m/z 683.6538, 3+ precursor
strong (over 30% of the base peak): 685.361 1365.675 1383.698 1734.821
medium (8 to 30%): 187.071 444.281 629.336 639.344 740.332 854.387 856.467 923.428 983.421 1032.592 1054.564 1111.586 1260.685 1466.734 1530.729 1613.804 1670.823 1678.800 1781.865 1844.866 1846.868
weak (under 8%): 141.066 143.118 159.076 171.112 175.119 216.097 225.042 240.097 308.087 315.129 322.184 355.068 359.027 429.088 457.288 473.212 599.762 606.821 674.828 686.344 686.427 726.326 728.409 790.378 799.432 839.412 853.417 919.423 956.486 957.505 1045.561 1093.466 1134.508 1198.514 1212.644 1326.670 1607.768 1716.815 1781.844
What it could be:
  GEQGFM(ox)GNTGPTGAVGDRGPK | 99%
Molecular formula: C84H133N27O31S | Monoisotopic mass: 2047.9382 Da | Precursor mass error: +0.7 ppm | Explained intensity: 61% | Bond coverage: 15 of 20 | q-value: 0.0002 | Order not fixed by the main ion series: G1-E2, G16-D17, R18-K21
Peak identities: int. AV-CO = 143.118, a2 = 159.076, int. AV = 171.112, b2 = 187.071, int. NT = 216.097, b3 = 315.129, y4 = 457.288, y13^2+ = 606.821, y6 = 629.336, y7 = 728.409, y8 = 799.432, y17^2+ = 839.412, y9 = 856.467, y19-NH3^2+ = 923.428, y10 = 957.505, y11 = 1054.564, y12 = 1111.586, y13 = 1212.644, y14 = 1326.670, y15-H2O = 1365.675, y15 = 1383.698, y16-CH4SO = 1466.734, y16 = 1530.729, y17-CH4SO = 1613.804, y18-CH4SO = 1670.823, y18-H2O = 1716.815, y18 = 1734.821, y19-H2O = 1844.866

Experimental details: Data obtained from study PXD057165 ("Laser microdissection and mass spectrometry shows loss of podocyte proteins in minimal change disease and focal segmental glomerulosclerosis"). This one is from Homo sapiens. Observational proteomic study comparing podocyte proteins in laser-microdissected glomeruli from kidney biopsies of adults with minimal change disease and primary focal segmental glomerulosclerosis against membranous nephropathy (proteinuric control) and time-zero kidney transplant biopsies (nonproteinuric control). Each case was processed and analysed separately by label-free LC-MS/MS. Sample conditions: material: kidney glomeruli (laser-microdissected, FFPE biopsy); clinical group: primary focal segmental glomerulosclerosis. The proteins underwent trypsin digestion. Spectra were acquired on Q Exactive.